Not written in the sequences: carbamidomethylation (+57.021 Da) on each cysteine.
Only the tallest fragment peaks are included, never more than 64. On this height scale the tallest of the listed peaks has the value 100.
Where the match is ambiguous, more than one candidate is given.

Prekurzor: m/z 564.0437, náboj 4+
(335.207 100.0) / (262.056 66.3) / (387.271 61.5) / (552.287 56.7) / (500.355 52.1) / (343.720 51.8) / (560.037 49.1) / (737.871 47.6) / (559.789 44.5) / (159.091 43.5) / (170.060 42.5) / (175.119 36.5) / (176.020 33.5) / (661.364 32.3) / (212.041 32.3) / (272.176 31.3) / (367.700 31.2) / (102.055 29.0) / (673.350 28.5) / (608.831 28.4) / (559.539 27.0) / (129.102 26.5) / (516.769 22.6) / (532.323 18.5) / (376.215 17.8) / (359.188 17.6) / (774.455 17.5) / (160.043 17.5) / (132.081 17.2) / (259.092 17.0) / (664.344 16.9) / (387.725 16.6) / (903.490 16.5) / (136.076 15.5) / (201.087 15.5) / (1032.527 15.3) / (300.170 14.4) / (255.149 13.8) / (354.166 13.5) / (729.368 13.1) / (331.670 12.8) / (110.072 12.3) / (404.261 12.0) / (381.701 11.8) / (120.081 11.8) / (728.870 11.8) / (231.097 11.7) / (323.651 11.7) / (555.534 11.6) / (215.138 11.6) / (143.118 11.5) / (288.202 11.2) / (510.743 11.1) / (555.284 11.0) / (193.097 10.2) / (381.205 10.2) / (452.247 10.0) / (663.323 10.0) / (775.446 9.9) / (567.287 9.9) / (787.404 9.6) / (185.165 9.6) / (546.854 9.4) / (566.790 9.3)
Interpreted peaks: 175.119 is y1 +R; 404.261 is y3 +TK; 532.323 is y4 +Q; 661.364 is y5 +E; 774.455 is y6 +L; 387.725 is y6++; 903.490 is y7 +Q[+0.9840]; 452.247 is y7++; 1032.527 is y8 +E; 516.769 is y8++; 552.287 is y9++ +A; 608.831 is y10++ +L; 673.350 is y11++ +E; 737.871 is y12++ +E; 787.404 is y13++ +V; 664.344 is y11-H2O++; 728.870 is y12-H2O++; 729.368 is y12-NH3++; 120.081 is b2-H2O++; 663.323 is b6-NH3; 331.670 is b6-H2O++; 381.205 is b7-H2O++; 381.701 is b7-NH3++; 510.743 is b9-NH3++; 566.790 is b10-H2O++; 567.287 is b10-NH3++; 559.539 is parent-H2O++++; 559.789 is parent-NH3++++; 102.055 is E immonium; 110.072 is H immonium; 560.037 is parent-NH3++++ isotope
Candidates, best first:
1) QKHSQAVEELAEQ[+0.9840]LEQTKR - confident, 99%
Modifications: deamidation on Q13 | Error: +2.7 ppm | Bond coverage: 12 of 18 | Species: Homo sapiens | Order taken from the database: Q1-A6, T17-K18

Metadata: The specimen is from Homo sapiens. Conditions of this sample: strain: HUVEC; material: endothelial cell lysate immunoprecipitate; genotype: p130Cas 15F mutant overexpression; treatment: VEGF; time: 30 min; extract: p130Cas IP; method: nanoLC-MS/MS Q Exactive, label-free DDA. The protease used was trypsin. Fragmented by HCD.